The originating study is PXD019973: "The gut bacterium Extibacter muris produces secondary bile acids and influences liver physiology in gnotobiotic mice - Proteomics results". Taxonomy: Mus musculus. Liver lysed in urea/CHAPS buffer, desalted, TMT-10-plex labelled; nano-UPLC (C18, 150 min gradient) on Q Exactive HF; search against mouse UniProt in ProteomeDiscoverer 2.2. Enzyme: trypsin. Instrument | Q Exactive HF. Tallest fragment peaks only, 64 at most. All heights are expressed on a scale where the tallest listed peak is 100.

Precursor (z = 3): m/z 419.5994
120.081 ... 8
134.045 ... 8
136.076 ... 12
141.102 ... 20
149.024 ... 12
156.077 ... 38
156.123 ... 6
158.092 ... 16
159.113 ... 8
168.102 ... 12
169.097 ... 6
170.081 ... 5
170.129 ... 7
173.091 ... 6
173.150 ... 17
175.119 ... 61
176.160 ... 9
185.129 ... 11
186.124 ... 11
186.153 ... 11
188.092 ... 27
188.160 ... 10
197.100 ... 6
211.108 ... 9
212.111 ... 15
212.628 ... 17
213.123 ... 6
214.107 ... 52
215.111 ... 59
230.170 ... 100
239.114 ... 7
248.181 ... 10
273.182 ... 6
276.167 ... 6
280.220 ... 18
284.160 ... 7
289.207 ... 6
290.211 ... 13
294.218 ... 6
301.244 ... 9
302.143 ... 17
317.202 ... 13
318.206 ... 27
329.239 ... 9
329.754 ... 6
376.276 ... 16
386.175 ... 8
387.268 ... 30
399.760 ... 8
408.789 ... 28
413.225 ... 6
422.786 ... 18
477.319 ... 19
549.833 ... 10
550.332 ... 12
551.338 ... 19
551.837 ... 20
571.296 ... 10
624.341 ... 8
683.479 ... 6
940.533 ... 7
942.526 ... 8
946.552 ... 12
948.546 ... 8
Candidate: [TMT6plex]-K[TMT6plex]VSAHTR [99%]
PTMs: a TMT 6/10/11-plex tag on the N-terminus and a TMT 6/10/11-plex tag on K1
Molecular formula: C49[13C]8H99N15[15N]2O14
Calculated mass: 1255.7766 Da
Error: -0.2 ppm
Matched intensity: 25%
Bond coverage: 6 of 6
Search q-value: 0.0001
Taxon: Mus musculus
Measured neutral mass: 1255.776 Da
Order not shown by the fragments: none
Assigned peaks: {"y1-NH3": 158.092, "y1": 175.119, "whole tag": 230.170, "y2": 276.167, "b1²⁺": 294.218, "b3²⁺": 387.268, "y3": 413.225, "b4²⁺": 422.786, "y5": 571.296}